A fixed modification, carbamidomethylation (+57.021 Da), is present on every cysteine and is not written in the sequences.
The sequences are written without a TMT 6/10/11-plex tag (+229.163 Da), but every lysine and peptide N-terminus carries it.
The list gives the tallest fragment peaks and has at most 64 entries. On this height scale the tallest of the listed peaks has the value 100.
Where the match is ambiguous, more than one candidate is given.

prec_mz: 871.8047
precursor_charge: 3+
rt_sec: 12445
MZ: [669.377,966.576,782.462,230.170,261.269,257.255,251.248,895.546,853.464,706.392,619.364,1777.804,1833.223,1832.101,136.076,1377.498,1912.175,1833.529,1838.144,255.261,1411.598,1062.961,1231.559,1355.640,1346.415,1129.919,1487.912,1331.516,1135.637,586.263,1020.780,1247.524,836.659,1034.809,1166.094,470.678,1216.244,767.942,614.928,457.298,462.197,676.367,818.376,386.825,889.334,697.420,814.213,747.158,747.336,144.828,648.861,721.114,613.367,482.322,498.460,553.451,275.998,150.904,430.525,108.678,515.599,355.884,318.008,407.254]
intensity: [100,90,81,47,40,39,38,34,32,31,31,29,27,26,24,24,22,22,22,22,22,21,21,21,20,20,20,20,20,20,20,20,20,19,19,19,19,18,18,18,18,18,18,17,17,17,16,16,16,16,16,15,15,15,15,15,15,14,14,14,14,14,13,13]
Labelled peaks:
  619.364 y3 +DQK
  706.392 y4 +S
  853.464 y5 +F
  457.298 b2 +LN
  669.377 b4 +PD
  782.462 b5 +L
  895.546 b6 +I
  966.576 b7 +A
  462.197 internal GQFE
  136.076 imm. Y
  230.170 intact tag
Best match: LNPDLIAIGYGQFEFSDQK - good
Chemical formula: C115[13C]8H187N25[15N]2O35; Precursor mass error: +1.2 ppm; Share of listed intensity explained: 33%; Protein match: Dynein axonemal intermediate chain 4 (MGAL_10B048870, A0A8B6GZR0); Precursor neutral mass: 2612.392 Da

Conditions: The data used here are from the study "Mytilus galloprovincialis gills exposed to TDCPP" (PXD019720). Organism: Mytilus galloprovincialis. Sample conditions: run type: fraction series; material: gills; mixed conditions: control, solvent control (acetone) and TDCPP 10 µg/L at 7 and 28 days; extract: high pH reversed-phase peptide fraction; fraction: fraction 6. Protease: trypsin. The peptides were measured on LTQ Orbitrap Elite.